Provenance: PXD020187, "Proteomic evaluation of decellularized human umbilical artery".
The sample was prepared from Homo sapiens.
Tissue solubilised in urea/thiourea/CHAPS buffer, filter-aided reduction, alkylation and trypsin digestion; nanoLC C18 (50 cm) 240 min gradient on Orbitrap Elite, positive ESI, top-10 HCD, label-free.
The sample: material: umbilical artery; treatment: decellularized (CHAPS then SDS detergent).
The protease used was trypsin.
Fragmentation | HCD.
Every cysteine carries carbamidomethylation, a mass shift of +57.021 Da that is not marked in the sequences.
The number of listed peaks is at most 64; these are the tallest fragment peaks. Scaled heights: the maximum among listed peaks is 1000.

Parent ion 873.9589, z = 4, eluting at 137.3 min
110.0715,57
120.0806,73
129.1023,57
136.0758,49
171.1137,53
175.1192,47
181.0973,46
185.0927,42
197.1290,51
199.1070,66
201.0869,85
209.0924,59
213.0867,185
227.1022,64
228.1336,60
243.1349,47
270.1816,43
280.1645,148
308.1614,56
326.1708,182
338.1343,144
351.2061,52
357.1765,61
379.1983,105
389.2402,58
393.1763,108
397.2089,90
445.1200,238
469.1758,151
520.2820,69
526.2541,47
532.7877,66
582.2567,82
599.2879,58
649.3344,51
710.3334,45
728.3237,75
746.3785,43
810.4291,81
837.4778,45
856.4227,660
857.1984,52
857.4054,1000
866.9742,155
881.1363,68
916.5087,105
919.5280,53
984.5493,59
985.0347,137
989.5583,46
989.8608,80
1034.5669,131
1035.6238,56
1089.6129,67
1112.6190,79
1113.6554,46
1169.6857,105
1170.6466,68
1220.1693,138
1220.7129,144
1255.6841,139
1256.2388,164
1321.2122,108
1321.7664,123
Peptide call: EPVAEPDIMATNGVVHVITNVLQPPANRPQER isolated at M+1, likely
Fragment assignments: 110.0715 [immonium H], 175.1192 [y1], 199.1070 [a2], 209.0924 [b2-H2O], 227.1022 [b2], 308.1614 [b3-H2O], 326.1708 [b3], 379.1983 [b4-H2O], 397.2089 [b4], 526.2541 [b5], 532.7877 [y9^2+], 810.4291 [y14^2+], 866.9742 [y15^2+], 881.1363 [y24^3+], 916.5087 [y16^2+], 985.0347 [y17^2+], 1034.5669 [y18^2+], 1112.6190 [y20^2+], 1220.1693 [y22^2+], 1255.6841 [y23^2+], 1321.2122 [y24^2+]